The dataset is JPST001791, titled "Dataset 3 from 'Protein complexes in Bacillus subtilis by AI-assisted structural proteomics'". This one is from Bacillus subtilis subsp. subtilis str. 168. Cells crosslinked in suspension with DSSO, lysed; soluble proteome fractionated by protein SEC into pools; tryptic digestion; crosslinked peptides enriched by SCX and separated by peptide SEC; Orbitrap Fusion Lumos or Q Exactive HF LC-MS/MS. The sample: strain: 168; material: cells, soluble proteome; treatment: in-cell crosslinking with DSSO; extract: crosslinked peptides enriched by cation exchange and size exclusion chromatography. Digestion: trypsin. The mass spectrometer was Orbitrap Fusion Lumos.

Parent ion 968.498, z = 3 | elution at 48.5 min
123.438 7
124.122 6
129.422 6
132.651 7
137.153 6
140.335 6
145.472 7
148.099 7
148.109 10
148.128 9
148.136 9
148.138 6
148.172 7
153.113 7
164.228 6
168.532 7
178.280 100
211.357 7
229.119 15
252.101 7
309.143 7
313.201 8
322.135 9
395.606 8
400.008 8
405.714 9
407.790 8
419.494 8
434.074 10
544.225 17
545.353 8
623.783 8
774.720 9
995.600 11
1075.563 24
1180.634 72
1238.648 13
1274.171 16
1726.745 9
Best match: LDEADPISQNYFLEVSSPGAERPLKK
Confidence in the match: uncertain
Peak identities:
- y_9, 995.600
- y_19^2+, 1075.563
- y_21^2+, 1180.634
- b_2, 229.119
- b_5, 544.225